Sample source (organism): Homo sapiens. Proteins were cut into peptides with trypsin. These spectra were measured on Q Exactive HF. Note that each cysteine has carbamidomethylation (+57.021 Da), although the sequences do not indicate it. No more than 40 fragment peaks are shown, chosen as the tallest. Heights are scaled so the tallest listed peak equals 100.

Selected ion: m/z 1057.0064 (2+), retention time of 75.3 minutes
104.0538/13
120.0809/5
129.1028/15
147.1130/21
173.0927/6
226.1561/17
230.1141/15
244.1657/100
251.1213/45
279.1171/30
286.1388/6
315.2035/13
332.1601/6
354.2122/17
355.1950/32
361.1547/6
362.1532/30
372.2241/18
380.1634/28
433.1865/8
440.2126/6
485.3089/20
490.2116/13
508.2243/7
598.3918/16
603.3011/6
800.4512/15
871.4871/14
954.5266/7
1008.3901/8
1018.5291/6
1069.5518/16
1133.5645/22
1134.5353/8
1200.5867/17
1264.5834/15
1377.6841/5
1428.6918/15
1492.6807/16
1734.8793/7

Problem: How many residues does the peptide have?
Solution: A total of 19 residues.

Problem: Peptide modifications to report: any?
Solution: Yes. Mods: oxidation on M11.

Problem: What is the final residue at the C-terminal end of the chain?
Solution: It is lysine (K).

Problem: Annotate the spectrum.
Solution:
- y1, 147.1130
- y2, 244.1657
- y3, 372.2241
- y4, 485.3089
- y5, 598.3918
- y7, 800.4512
- y8, 871.4871
- y9, 1018.5291
- y10, 1133.5645
- y11, 1264.5834
- y12, 1377.6841
- b2, 279.1171
- b3, 380.1634
- b5, 508.2243
- y1-18, 129.1028
- y2-18, 226.1561
- y3-18, 354.2122
- y3-17, 355.1950
- y9-64, 954.5266
- y10-64, 1069.5518
- y11-64, 1200.5867
- b3-18, 362.1532
- b4-18, 433.1865
- b5-18, 490.2116
- b6-18, 603.3011
- a2, 251.1213
- internal TA, 173.0927
- internal TAG, 230.1141
- internal GID, 286.1388
- imm. M, 104.0538
- imm. F, 120.0809

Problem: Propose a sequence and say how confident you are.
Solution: MFTAGIDLMDM(ox)ASDILQPK, probability 98%

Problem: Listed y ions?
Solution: y1, y2, y3, y4, y5, y7, y8, y9, y10, y11 and y12.

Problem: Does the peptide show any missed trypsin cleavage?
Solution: None present.

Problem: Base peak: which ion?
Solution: m/z 244.1657 represents y2, namely the last 2 residues (PK), charge 1+.

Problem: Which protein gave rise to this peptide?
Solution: Delta(3,5)-Delta(2,4)-dienoyl-CoA isomerase, mitochondrial (ECH1, Q13011), residues 113 to 131.